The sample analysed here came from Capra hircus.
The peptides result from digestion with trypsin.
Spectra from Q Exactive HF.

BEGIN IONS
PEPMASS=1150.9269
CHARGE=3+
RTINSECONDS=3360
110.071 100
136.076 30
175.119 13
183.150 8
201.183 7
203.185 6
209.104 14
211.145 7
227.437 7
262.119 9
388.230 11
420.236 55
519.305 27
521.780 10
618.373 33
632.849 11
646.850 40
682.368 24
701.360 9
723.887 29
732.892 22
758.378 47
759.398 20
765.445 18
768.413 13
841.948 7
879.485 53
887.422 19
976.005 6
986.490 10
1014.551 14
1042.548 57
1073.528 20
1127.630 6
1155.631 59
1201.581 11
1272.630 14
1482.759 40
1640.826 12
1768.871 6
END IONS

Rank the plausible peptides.
[iTRAQ8plex]-DVVFNYLHATAFQGTPLAQSVEGPSENVR
Confidence in the match: confident

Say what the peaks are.
- immonium H, 110.071
- immonium Y, 136.076
- y1, 175.119
- int. PL-CO, 183.150
- int. HA, 209.104
- int. PL, 211.145
- int. FN, 262.119
- y3, 388.230
- b1, 420.236
- b2, 519.305
- b3, 618.373
- b8++, 646.850
- b9++, 682.368
- y6, 701.360
- b10-H2O++, 723.887
- b10++, 732.892
- y7, 758.378
- b11-H2O++, 759.398
- b4, 765.445
- b11++, 768.413
- b12++, 841.948
- b5, 879.485
- y8, 887.422
- b15-H2O++, 976.005
- y9, 986.490
- a6, 1014.551
- b6, 1042.548
- y10, 1073.528
- b7, 1155.631
- y11, 1201.581
- y12, 1272.630
- y14, 1482.759
- y16, 1640.826
- y17, 1768.871

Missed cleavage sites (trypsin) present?
Missed cleavages: none.

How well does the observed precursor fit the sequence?
The theoretical m/z is 1150.9247, which gives an error of +1.9 ppm.

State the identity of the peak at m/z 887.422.
m/z 887.422 corresponds to y8, i.e. the last 8 residues (EGPSENVR), charge 1+.